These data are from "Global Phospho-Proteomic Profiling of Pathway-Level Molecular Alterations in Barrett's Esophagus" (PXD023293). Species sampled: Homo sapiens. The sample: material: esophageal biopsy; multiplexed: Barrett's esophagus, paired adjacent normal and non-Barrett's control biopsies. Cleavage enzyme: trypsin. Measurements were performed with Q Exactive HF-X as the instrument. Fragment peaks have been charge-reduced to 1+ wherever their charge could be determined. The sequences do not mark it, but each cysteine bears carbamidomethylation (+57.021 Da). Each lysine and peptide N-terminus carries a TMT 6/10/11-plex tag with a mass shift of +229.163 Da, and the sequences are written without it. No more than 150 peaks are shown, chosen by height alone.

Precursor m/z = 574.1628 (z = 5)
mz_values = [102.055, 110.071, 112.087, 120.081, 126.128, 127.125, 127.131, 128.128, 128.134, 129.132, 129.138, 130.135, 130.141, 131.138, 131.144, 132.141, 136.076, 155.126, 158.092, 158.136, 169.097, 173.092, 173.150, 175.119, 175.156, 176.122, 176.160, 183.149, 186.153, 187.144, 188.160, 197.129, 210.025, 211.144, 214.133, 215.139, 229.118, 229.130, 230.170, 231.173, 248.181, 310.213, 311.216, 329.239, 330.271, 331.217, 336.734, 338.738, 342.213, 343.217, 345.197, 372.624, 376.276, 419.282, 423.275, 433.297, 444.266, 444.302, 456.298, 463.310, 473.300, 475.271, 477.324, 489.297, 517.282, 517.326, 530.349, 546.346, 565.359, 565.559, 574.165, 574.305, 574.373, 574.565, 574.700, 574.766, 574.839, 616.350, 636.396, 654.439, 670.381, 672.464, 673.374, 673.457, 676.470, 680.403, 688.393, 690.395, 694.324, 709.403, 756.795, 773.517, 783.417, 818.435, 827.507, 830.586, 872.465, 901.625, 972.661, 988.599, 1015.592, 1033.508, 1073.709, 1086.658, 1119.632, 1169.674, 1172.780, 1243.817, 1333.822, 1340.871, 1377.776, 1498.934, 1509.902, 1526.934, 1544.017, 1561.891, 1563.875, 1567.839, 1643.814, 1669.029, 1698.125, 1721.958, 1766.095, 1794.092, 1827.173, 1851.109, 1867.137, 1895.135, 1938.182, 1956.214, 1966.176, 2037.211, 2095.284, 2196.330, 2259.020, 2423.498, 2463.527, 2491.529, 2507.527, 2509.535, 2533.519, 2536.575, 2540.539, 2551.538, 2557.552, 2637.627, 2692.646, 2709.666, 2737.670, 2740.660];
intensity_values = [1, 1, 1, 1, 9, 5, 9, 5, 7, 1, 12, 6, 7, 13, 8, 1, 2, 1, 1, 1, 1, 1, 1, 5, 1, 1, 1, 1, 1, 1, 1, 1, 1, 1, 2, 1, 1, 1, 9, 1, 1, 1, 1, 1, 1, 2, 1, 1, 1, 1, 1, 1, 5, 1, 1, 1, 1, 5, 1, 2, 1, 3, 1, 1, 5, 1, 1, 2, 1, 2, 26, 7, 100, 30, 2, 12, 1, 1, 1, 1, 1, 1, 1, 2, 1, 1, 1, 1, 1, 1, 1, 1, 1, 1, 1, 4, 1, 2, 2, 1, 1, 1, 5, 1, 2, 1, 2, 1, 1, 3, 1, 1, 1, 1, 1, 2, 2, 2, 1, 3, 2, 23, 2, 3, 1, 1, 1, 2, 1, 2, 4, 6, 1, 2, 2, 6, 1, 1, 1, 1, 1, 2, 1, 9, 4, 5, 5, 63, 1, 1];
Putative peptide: TIPITREEKPAVTAAPKK [99%]
Formula: C119[13C]16H232N28[15N]4O34; Calculated monoisotopic mass: 2865.7827 Da; Precursor error: -1.8 ppm; Matched intensity: 35%; Measured neutral mass: 2865.778 Da; Order not shown by the fragments: P3-I4, T5-R6, P16-K17
Ions assigned: 376.28 y1, 830.59 y3, 901.63 y4, 972.66 y5, 1073.71 y6, 1172.78 y7, 1243.82 y8, 1340.87 y9, 1698.13 y10, 1827.17 y11, 1956.21 y12, 2423.50 y16, 2536.58 y17, 331.22 b1, 444.30 b2, 654.44 b4, 456.30 b6++, 1169.67 b8, 1526.93 b9, 1794.09 b12, 1895.14 b13, 1966.18 b14, 2037.21 b15, 2491.53 b17, 2095.28 y13-NH3, 2196.33 y14-NH3, 1509.90 b9-NH3, 1498.93 a9, 1766.10 a12, 1867.14 a13, 1938.18 a14, 2463.53 a17, 574.17 prec^5, 616.35 internal EEK, 102.06 Imm-E, 112.09 Imm-R-NH3, 230.17 whole tag, 126.13 tag reporter, 127.13 tag reporter, 127.13 tag reporter, 128.13 tag reporter, 128.13 tag reporter, 129.13 tag reporter, 129.14 tag reporter, 130.14 tag reporter, 130.14 tag reporter, 131.14 tag reporter, 131.14 tag reporter, 132.14 tag reporter isotope, 231.17 whole tag isotope